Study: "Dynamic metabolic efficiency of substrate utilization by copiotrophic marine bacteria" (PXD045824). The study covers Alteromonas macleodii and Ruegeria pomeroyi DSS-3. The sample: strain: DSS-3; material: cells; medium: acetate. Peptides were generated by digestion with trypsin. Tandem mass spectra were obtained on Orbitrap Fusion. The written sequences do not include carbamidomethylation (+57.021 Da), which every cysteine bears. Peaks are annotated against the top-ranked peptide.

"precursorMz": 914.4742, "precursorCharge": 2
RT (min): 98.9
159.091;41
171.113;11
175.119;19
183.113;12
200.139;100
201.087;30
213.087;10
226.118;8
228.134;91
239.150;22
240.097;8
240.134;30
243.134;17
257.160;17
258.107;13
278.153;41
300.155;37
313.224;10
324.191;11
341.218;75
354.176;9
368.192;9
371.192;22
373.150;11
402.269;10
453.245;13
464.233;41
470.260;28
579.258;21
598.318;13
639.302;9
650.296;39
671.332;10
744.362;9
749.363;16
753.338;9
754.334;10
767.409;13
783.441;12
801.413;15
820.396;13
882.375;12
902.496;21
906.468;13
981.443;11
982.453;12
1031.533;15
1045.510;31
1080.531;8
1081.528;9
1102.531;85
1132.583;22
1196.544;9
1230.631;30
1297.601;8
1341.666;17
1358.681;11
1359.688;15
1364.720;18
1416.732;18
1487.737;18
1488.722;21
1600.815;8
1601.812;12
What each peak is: imm(W) (159.09); a2+ (200.14); internal-PQ (226.12); b2+ (228.13); internal-EQ-H2O (240.10); internal-LE (243.13); internal-QK (257.16); internal-EQ (258.11); y2+ (278.15); a3+ (313.22); b3-NH3+ (324.19); b3+ (341.22); internal-GPQA (354.18); internal-LEQ (371.19); internal-ADW (373.15); y3+ (464.23); b4+ (470.26); y4+ (579.26); b5+ (598.32); y5+ (650.30); y12-NH3++ (671.33); y13++ (744.36); y6+ (749.36); b7+ (783.44); y7+ (820.40); y9+ (1045.51); y10+ (1102.53); y11+ (1230.63); y12-NH3+ (1341.67); y12+ (1358.68); y12+ iso1 (1359.69); b13+ (1364.72); y13+ (1487.74); y14+ (1600.82); y14+ iso1 (1601.81)
First choice: NLLEQKGPQAVADWMK [secure]
Molecular formula: C81H130N22O24S | Calculated mass: 1826.9349 Da | Cleavages seen: 12 of 15 | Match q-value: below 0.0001 | Source protein: Pyruvate carboxylase (pyc, Q5LU87) | Organism: Ruegeria pomeroyi
Likely also present: GLETETDVVEGMQFDR (2+), giving b2+ (171.11); y1+ (175.12); b3+ (300.16); y6+ (753.34); y7+ (882.38); y8+ (981.44)